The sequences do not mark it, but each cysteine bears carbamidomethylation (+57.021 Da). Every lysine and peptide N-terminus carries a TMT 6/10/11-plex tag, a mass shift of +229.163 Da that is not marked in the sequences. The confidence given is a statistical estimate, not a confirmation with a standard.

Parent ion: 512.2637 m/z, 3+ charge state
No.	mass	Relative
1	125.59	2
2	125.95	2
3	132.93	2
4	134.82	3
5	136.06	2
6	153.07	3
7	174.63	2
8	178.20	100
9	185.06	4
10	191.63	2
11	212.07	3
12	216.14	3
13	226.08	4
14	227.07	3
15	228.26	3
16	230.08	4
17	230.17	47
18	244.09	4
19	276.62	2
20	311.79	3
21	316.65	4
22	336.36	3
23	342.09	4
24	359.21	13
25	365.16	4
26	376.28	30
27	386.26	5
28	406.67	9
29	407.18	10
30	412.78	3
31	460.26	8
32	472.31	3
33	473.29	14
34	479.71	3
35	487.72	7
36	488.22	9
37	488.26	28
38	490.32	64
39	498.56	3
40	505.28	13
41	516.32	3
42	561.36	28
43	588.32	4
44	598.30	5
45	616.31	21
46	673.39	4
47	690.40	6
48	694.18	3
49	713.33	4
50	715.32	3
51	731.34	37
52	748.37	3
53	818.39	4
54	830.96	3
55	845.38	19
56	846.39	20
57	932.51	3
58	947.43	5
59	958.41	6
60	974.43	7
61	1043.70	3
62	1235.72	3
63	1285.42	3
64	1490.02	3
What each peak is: 376.28 is y1 +K, 490.32 is y2 +N, 561.36 is y3 +A, 690.40 is y4 +E, 359.21 is b1 +E, 488.26 is b2 +E, 616.31 is b3 +Q, 731.34 is b4 +D, 845.38 is b5 +N, 974.43 is b6 +E, 472.31 is y2-H2O, 473.29 is y2-NH3, 598.30 is b3-H2O, 713.33 is b4-H2O, 460.26 is a2, 588.32 is a3, 230.08 is internal-DN, 244.09 is internal-QD, 230.17 is cleaved tag, 846.39 is b5 iso1
Matches:
* EEQDNEANK [confident, 99%]
Mods: only the fixed ones | Elemental formula: C57[13C]8H105N15[15N]2O25 | Monoisotopic mass: 1533.7677 Da | Mass error: +1.0 ppm | Taxon: Mus musculus | Order taken from the database: none

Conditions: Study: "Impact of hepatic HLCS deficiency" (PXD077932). Sample: Mus musculus. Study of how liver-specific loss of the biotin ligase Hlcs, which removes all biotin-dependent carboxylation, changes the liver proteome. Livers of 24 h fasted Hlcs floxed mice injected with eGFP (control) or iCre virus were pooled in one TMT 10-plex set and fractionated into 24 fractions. Proteolysis: trypsin. Acquisition details: instrument Orbitrap Fusion Lumos, fragmentation HCD.